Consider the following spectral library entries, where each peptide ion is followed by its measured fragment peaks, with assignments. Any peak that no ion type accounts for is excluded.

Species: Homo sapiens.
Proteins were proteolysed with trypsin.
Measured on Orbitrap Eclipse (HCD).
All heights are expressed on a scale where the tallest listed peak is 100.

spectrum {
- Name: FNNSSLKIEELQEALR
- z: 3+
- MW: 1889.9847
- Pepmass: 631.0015
Ion m/z	I(rel)	Ion
120.080	100	F immonium
175.119	18	y1
229.091	7	int NN
234.125	15	a2
245.093	24	b2-NH3
262.119	36	b2
299.671	10	y5-H2O²⁺
359.241	24	y3
488.285	53	y4
599.316	10	y5-NH3
614.849	11	y10²⁺
616.344	56	y5
714.909	13	y12²⁺
729.426	29	y6
758.423	19	y13²⁺
815.446	59	y14²⁺
858.462	21	y7
863.961	10	y15-NH3²⁺
864.460	20	y15-NH3²⁺+i
872.466	41	y15²⁺
987.516	60	y8
1100.604	42	y9
1228.684	13	y10
}
Certainty: 99%

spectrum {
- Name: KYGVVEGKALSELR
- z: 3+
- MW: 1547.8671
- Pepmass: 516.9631
Ion m/z	I(rel)	Ion
136.075	18	Y immonium
175.119	22	y1
186.124	23	int GK
288.204	43	y2
292.166	11	b2
320.160	18	int YGV
437.264	32	y8²⁺
457.758	13	b9-H2O²⁺
458.253	10	b9-NH3²⁺
466.762	14	b9²⁺
501.784	17	y9²⁺
504.279	54	y4
511.290	42	prec-NH3³⁺
547.326	13	b5
551.318	31	y10²⁺
617.365	57	y5
629.365	76	y12²⁺
648.374	10	a6
676.364	20	b6
688.402	98	y6
710.896	100	y13²⁺
733.383	13	b7
816.489	12	y7
861.485	11	b8
873.519	31	y8
1002.559	29	y9
1101.636	18	y10
}
Certainty: 99%

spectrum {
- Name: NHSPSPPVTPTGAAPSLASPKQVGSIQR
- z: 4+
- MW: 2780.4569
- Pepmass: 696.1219
Ion m/z	I(rel)	Ion
110.071	19	H immonium
171.112	17	int TP-CO
175.119	21	y1
199.107	20	int TP
252.110	34	b2
310.643	48	b6²⁺
339.140	23	b3
359.171	44	b7²⁺
523.234	35	b5
622.347	51	y19³⁺
656.034	22	y20³⁺
734.421	87	y14²⁺
769.933	31	y15²⁺
770.435	43	y15²⁺+i
805.456	28	y16²⁺
816.407	35	b8
833.969	78	y17²⁺
884.493	61	y18²⁺
899.434	33	b9-H2O
917.448	40	b9
924.510	18	y19-NH3²⁺
933.017	100	y19²⁺
1012.589	19	y9
1099.618	23	y10
1467.818	35	y14
}
Certainty: 99%